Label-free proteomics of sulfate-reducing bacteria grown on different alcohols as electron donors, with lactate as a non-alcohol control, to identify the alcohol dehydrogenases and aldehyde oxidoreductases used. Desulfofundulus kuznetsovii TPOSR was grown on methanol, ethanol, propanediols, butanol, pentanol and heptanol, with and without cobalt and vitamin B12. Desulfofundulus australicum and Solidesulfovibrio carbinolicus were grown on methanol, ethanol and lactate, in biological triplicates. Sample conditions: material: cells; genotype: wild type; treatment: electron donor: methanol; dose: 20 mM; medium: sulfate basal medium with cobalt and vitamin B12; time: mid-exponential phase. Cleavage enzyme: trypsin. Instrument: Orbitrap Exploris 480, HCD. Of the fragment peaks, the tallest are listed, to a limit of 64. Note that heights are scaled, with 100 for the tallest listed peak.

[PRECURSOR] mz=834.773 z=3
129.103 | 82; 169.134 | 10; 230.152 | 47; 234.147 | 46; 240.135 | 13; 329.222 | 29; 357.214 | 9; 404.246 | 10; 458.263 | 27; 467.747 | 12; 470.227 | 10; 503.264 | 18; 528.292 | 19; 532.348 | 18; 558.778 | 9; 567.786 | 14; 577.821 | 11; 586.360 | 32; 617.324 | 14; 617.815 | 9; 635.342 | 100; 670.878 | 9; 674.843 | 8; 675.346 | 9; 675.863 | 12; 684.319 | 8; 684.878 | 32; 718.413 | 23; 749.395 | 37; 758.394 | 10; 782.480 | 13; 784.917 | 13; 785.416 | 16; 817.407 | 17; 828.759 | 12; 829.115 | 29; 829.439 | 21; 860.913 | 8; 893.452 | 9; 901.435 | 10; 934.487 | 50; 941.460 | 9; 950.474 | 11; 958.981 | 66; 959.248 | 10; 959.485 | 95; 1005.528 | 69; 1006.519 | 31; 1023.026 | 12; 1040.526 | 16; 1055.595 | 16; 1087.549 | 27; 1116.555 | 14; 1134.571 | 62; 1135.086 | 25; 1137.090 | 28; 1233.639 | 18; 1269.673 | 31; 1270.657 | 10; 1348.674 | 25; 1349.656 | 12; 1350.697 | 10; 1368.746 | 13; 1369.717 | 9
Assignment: TKVEKPVSGEVDVEATDADKAVSK
Est. probability: 99%
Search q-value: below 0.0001; Protein match: Uncharacterized protein (C3Y92_09730, A0A4P6HK34); Residues: 70-93; Precursor neutral mass: 2501.297 Da
Fragment ions:
129.103 | 82 y1-H2O; 169.134 | 10 unassigned; 230.152 | 47 b2; 234.147 | 46 y2; 240.135 | 13 unassigned; 329.222 | 29 b3; 357.214 | 9 internal-KVE; 404.246 | 10 unassigned; 458.263 | 27 b4; 467.747 | 12 y9++; 470.227 | 10 internal-PVSGE; 503.264 | 18 y10++; 528.292 | 19 b10++; 532.348 | 18 y5; 558.778 | 9 y11-H2O++; 567.786 | 14 y11++; 577.821 | 11 b11++; 586.360 | 32 b5; 617.324 | 14 y12++; 617.815 | 9 unassigned; 635.342 | 100 b12++; 670.878 | 9 unassigned; 674.843 | 8 y13++; 675.346 | 9 y13++ 13C; 675.863 | 12 b13-H2O++; 684.319 | 8 unassigned; 684.878 | 32 b13++; 718.413 | 23 y7; 749.395 | 37 b14++; 758.394 | 10 y22+++; 782.480 | 13 b7; 784.917 | 13 b15++; 785.416 | 16 b15++ 13C; 817.407 | 17 y16++; 828.759 | 12 parent-H2O+++; 829.115 | 29 unassigned; 829.439 | 21 unassigned; 860.913 | 8 y17++; 893.452 | 9 unassigned; 901.435 | 10 unassigned; 934.487 | 50 y9; 941.460 | 9 unassigned; 950.474 | 11 y19-NH3++; 958.981 | 66 y19++; 959.248 | 10 unassigned; 959.485 | 95 y19++ 13C; 1005.528 | 69 y10; 1006.519 | 31 unassigned; 1023.026 | 12 y20++; 1040.526 | 16 unassigned; 1055.595 | 16 unassigned; 1087.549 | 27 y21++; 1116.555 | 14 y11-H2O; 1134.571 | 62 y11; 1135.086 | 25 b22++; 1137.090 | 28 y22++; 1233.639 | 18 y12; 1269.673 | 31 b12; 1270.657 | 10 unassigned; 1348.674 | 25 y13; 1349.656 | 12 unassigned; 1350.697 | 10 unassigned; 1368.746 | 13 b13; 1369.717 | 9 unassigned